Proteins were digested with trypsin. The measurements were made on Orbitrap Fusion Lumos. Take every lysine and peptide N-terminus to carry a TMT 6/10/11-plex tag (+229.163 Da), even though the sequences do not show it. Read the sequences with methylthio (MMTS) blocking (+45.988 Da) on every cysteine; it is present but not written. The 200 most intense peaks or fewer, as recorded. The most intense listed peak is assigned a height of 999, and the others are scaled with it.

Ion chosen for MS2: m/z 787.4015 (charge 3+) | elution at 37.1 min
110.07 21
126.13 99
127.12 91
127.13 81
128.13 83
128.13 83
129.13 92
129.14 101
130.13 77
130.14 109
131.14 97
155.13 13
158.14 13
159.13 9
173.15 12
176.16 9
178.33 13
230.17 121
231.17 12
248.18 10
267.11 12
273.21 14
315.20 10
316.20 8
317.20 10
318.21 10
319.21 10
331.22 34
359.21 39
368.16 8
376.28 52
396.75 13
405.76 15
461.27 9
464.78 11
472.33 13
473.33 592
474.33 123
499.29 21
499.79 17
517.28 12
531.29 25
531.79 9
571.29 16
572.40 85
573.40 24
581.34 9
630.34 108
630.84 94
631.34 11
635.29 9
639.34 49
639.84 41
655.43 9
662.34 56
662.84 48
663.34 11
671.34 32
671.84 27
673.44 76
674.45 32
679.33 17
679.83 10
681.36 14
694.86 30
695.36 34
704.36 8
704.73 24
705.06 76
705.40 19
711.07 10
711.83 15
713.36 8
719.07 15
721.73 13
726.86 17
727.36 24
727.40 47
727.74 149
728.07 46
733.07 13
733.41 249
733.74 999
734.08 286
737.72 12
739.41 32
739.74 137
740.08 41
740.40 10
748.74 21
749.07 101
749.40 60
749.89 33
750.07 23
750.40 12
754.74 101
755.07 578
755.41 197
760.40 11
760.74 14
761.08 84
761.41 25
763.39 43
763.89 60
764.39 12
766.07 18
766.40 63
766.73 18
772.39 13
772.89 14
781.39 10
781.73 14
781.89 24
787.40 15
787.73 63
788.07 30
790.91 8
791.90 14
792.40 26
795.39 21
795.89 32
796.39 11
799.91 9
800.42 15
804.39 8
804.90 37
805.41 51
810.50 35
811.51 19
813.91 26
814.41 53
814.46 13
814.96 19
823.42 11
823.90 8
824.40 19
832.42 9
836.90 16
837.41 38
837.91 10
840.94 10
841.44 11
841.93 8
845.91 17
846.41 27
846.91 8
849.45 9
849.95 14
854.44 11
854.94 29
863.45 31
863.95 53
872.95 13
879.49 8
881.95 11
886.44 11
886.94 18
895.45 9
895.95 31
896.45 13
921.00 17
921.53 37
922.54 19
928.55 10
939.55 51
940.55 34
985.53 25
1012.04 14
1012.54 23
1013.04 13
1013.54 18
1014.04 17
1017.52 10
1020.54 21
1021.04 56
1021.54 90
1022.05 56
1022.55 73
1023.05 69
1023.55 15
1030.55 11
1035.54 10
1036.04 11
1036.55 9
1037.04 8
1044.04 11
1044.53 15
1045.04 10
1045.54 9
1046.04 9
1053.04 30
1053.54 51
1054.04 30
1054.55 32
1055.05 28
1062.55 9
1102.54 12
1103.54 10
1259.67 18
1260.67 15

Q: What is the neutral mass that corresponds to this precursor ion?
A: 2359.183 Da, obtained as 3 × (m/z − 1.00728).

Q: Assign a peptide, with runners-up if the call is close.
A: EM(+15.99)EKS(+79.97)FDEHTVPK (99%)

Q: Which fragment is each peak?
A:
110.07 → imm(H)
126.13 → tag reporter
127.12 → tag reporter
127.13 → tag reporter
128.13 → tag reporter
128.13 → tag reporter
129.13 → tag reporter
129.14 → tag reporter
130.13 → tag reporter
130.14 → tag reporter
131.14 → tag reporter
230.17 → intact tag
231.17 → intact tag isotope
331.22 → a1
359.21 → b1
368.16 → int. EHT
376.28 → y1
396.75 → y5-H2O²⁺
405.76 → y5²⁺
461.27 → y6-H2O²⁺
473.33 → y2
474.33 → y2 isotope
531.29 → b5-H3PO4²⁺
531.79 → b5-H3PO4²⁺ isotope
571.29 → b3-CH4SO
572.40 → y3
573.40 → y3 isotope
635.29 → b3
655.43 → y4-H2O
662.34 → b7-H3PO4²⁺
662.84 → b7-H3PO4²⁺ isotope
663.34 → b7-H3PO4²⁺ 2nd isotope
673.44 → y4
674.45 → y4 isotope
726.86 → b8-H3PO4²⁺
727.36 → b8-H3PO4²⁺ isotope
754.74 → parent-H3PO4³⁺
766.07 → parent-CH4SO³⁺
781.39 → parent-H2O³⁺
781.73 → parent-H2O³⁺ isotope
787.40 → parent³⁺
795.39 → b9-H3PO4²⁺
795.89 → b9-H3PO4²⁺ isotope
796.39 → b9-H3PO4²⁺ 2nd isotope
810.50 → y5
811.51 → y5 isotope
814.46 → y10-H3PO4²⁺
814.96 → y10-H3PO4²⁺ isotope
845.91 → b10-H3PO4²⁺
846.41 → b10-H3PO4²⁺ isotope
846.91 → b10-H3PO4²⁺ 2nd isotope
854.44 → y10-H2O²⁺
854.94 → y10-NH3²⁺
863.45 → y10²⁺
863.95 → y10²⁺ isotope
895.45 → b11-H3PO4²⁺
921.53 → y6-H2O
922.54 → y6-H2O isotope
928.55 → b4-CH4SO
939.55 → y6
940.55 → y6 isotope